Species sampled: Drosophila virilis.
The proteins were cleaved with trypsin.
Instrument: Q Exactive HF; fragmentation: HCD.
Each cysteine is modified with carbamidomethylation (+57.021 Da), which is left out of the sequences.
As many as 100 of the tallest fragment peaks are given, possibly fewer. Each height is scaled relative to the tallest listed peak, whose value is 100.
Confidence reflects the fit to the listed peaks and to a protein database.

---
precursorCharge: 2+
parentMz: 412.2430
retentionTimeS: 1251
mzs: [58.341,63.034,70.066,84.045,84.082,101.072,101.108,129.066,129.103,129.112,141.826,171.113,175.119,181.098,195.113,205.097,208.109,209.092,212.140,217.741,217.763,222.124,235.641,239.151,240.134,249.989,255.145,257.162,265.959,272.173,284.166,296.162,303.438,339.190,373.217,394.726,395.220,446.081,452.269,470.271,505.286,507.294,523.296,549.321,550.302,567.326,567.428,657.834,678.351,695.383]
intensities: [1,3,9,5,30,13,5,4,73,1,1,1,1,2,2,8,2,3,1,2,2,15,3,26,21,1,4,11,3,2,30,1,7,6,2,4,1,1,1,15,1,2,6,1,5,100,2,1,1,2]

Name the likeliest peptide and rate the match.
KQPPTPR
Chance of being right: 99%

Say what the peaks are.
immonium P = 70.066 | immonium Q-NH3 = 84.045 | immonium K-NH3 = 84.082 | immonium Q = 101.072 | a_1 = 101.108 | y_1 = 175.119 | internal-PP = 195.113 | y_4++ = 235.641 | b_2-H2O = 239.151 | b_2-NH3 = 240.134 | y_2-NH3 = 255.145 | b_2 = 257.162 | y_2 = 272.173 | y_5++ = 284.166 | internal-PPT = 296.162 | y_6-H2O++ = 339.190 | y_3 = 373.217 | y_4 = 470.271 | y_5-H2O = 549.321 | y_5-NH3 = 550.302 | y_5 = 567.326 | y_6-NH3 = 678.351 | y_6 = 695.383